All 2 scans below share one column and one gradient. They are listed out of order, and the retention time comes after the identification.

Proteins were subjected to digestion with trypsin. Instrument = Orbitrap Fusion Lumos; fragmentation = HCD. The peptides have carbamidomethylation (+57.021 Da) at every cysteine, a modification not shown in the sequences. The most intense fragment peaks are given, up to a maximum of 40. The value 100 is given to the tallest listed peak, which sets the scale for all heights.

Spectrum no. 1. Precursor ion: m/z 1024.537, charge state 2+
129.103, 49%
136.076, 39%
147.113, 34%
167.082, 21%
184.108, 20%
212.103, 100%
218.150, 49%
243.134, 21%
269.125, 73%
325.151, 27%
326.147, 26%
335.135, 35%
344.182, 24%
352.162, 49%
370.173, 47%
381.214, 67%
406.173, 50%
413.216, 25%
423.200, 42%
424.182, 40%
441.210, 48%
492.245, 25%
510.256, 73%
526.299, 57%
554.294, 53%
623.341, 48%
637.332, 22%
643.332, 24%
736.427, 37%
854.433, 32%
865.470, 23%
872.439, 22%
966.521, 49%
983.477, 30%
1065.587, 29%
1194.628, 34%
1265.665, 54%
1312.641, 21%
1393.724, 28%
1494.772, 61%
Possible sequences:
1) PNGTALTQAEVTELIEYAK 99%
Labelled peaks: b2 (212.103), b3 (269.125), y4 (510.256), y3 (381.214), y13 (1494.772), a6 (526.299), y11 (1265.665), b6 (554.294), y2 (218.150), y8 (966.521), b4-H2O (352.162), y1-H2O (129.103), y5 (623.341), b5 (441.210), b4 (370.173), b5-H2O (423.200), b5-NH3 (424.182), immonium Y (136.076), y6 (736.427), y10 (1194.628), y1 (147.113), b9 (854.433), b10 (983.477), y9 (1065.587), y12 (1393.724), a5 (413.216), y4-H2O (492.245), TEL internal (344.182), y7 (865.470), b7-H2O (637.332), b13 (1312.641), EL internal (243.134), a2 (184.108)
RT (min): 86.1

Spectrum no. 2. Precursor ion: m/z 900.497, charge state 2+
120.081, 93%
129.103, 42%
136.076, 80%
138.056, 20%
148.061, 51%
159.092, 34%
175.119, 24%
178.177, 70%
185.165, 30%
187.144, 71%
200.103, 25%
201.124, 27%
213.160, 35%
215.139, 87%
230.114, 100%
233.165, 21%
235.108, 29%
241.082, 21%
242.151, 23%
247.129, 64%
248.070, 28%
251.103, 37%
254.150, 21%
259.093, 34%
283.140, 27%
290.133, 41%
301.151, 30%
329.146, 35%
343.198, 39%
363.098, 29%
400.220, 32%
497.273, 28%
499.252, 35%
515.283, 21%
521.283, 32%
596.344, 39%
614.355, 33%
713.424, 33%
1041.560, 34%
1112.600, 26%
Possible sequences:
1) TLVNSVVAQEAVTQIVE 99%
Labelled peaks: b2 (215.139), a2 (187.144), y2 (247.129), y1 (148.061), TQI internal (343.198), b6-H2O (596.344), AQE internal (329.146), b10 (1041.560), b7 (713.424), b6 (614.355), VNSV internal (400.220), VNS internal (301.151), b5-H2O (497.273), VNS-H2O internal (283.140), b11 (1112.600), b5 (515.283)
RT (min): 87.0